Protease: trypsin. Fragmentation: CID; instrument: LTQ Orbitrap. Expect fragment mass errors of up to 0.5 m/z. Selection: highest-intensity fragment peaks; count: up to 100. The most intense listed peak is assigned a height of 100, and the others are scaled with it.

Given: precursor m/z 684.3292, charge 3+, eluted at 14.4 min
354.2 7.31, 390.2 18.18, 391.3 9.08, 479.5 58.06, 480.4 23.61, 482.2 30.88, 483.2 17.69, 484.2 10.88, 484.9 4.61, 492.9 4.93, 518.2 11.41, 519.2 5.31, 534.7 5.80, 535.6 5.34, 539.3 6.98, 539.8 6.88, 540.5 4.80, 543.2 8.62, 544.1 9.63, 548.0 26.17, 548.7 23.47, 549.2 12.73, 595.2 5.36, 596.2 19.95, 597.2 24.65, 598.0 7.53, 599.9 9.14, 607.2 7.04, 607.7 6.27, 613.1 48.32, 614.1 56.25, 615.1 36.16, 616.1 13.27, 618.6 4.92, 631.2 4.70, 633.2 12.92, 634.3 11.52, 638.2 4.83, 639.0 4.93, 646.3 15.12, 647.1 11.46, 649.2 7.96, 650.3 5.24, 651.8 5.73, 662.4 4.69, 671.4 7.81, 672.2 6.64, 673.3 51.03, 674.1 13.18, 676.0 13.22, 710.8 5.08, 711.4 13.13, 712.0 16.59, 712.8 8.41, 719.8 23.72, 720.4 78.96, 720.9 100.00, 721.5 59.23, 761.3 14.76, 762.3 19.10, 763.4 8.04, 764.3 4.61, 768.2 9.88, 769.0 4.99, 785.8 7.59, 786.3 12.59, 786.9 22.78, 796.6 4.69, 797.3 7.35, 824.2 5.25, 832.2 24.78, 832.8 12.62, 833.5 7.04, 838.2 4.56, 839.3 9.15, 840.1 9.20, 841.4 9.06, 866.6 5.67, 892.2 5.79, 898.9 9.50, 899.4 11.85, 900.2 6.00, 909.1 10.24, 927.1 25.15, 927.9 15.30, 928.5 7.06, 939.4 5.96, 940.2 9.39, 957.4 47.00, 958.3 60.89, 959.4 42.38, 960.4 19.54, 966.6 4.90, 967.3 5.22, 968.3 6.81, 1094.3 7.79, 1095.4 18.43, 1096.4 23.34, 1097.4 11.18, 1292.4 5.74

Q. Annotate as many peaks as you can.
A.
y3	390.2
y5	518.2
y6	633.2
y7	761.3
y9	957.4
y9++	479.5
y10++	543.2
y11++	607.2
y12++	671.4
y13++	719.8
b3	354.2
b4	482.2
b5	613.1
b7	838.2
b8	966.6
b9	1094.3
b9++	548.0
b11++	646.3
b5-H2O	595.2
b14-H2O++	786.9
b10++ or b5-NH3	596.2
y5 iso1	519.2

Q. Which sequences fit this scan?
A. QQPQMPQQQPVQDGASQR (very strong)